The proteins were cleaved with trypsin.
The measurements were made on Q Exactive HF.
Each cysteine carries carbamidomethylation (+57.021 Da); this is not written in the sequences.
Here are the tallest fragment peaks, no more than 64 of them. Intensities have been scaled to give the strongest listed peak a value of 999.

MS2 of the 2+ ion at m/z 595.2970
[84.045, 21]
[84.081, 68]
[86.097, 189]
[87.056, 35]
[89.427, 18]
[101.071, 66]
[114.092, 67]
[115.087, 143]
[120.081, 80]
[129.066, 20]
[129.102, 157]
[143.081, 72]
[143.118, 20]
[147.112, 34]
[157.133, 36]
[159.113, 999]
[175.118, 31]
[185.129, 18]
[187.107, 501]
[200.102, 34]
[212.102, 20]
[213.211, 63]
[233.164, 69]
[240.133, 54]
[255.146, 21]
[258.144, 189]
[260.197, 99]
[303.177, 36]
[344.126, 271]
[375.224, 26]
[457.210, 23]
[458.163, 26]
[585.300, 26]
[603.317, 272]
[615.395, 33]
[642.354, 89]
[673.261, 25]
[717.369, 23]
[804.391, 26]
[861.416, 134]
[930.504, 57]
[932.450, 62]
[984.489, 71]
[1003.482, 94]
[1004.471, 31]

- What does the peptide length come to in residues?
  12 residues in total.

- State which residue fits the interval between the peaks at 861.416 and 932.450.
  The gap is 71.034, which matches alanine (A), residue mass 71.037.

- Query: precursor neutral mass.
  Taking the proton mass 1.00728 off the m/z and then multiplying by 2 gives 1188.579 Da.

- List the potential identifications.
  SVAAGSNPMDLK
Estimated probability: 0.99
Lower-ranked matches: none

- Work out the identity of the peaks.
  * 84.081 = Imm-K-NH3
* 86.097 = Imm-L/I
* 87.056 = Imm-N
* 101.071 = AG-CO internal
* 115.087 = AA-CO internal
* 129.066 = AG internal
* 129.102 = y1-H2O
* 143.081 = AA internal
* 147.112 = y1
* 159.113 = a2
* 187.107 = b2
* 200.102 = AAG internal
* 212.102 = NP internal
* 240.133 = b3-H2O
* 258.144 = b3
* 260.197 = y2
* 344.126 = PMD internal
* 375.224 = y3
* 457.210 = PMDL internal
* 585.300 = y5-H2O
* 603.317 = y5
* 804.391 = y7
* 861.416 = y8
* 932.450 = y9
* 1003.482 = y10

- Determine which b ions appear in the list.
  b2 and b3.

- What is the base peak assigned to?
  The peak at m/z 159.113 is a2: the first 2 residues (SV), charge 1+, minus CO.

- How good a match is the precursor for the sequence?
  Using the theoretical m/z of 595.2977, one obtains an error of -1.2 ppm.

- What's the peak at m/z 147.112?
  The signal at m/z 147.112 corresponds to y1, namely the last residue (K), charge 1+.